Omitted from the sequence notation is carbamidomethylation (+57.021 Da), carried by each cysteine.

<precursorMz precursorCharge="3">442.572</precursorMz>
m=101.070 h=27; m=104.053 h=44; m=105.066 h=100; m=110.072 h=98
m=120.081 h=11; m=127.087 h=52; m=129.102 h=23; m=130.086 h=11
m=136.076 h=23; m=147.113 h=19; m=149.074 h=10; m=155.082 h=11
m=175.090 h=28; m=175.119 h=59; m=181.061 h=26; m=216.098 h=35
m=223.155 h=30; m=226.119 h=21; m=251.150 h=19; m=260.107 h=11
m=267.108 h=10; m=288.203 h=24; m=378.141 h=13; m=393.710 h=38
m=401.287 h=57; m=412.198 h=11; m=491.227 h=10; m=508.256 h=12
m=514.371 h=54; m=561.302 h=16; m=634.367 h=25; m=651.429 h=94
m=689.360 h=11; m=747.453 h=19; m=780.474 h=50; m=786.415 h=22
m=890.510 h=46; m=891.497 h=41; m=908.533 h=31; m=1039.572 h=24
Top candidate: SQAMQEHIILR
Chance of being right: 0.99
Mods: none
Formula: C56H96N18O17S
Share of listed intensity explained: 57%
Backbone bonds with an ion: 9 of 10
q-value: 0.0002
Protein: Aspartate--tRNA(Asp/Asn) ligase (aspS, S6A155)
Neutral mass: 1324.694 Da
Labelled peaks: imm Q at 101.070 | imm M at 104.053 | imm H at 110.072 | y1 at 175.119 | b2 at 216.098 | internal HI-CO at 223.155 | internal HI at 251.150 | internal MQ at 260.107 | internal EH at 267.108 | y2 at 288.203 | y3 at 401.287 | internal QEHI at 508.256 | y4 at 514.371 | y5 at 651.429 | y6 at 780.474 | y7-NH3 at 891.497 | y7 at 908.533 | y8 at 1039.572

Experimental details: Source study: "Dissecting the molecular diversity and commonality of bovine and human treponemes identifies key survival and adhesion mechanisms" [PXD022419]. Sample conditions: organism: Treponema pedis; material: cell pellet. Proteins were cut into peptides with trypsin. Instrument | Q Exactive.